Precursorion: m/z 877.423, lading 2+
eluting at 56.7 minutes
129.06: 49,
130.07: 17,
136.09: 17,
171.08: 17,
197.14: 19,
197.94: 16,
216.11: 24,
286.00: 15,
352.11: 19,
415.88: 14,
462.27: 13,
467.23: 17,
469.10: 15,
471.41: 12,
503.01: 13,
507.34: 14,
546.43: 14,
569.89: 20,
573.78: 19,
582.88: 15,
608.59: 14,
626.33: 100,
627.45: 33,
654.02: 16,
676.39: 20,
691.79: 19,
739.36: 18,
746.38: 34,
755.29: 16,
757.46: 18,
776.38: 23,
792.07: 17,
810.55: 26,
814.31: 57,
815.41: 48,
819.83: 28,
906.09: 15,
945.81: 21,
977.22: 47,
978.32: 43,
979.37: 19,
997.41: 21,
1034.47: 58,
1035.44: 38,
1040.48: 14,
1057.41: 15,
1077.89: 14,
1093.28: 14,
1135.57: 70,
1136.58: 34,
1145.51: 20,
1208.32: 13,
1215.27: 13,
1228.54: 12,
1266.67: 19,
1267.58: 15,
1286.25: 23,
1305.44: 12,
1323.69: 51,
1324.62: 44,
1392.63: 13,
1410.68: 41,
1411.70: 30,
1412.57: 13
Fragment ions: 626.33 is y5, 757.46 is y6 +M, 814.31 is y7 +G, 1034.47 is y9 +GY, 1135.57 is y10 +T, 1266.67 is y11 +M, 1323.69 is y12 +G, 1410.68 is y13 +S, 129.06 is b2 +GA, 216.11 is b3 +S, 997.41 is b11, 755.29 is b15++, 739.36 is y6-H2O, 1392.63 is y13-H2O, 136.09 is Y immonium, 627.45 is y5 isotope, 1035.44 is y9 isotope, 1136.58 is y10 isotope, 1267.58 is y11 isotope, 1324.62 is y12 isotope, 1411.70 is y13 isotope
ID: GASQSGMTGYGMPRQIL (very strong)
Modified residues: none
Monoisotopic mass: 1752.8287 Da
Matched intensity: 48%
Order not shown by the fragments: G1-A2, G9-Y10, P13-Q15

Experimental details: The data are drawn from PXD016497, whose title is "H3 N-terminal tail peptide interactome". The sample was taken from Xenopus laevis. Conditions of this sample: material: egg extract; extract: biotinylated H3.3 N-terminal tail peptide pull-down, streptavidin beads. Proteins were digested with trypsin. Instrument used: Orbitrap Fusion. Fragmentation used: HCD. Fragment masses are of low resolution, good to about 0.5 m/z.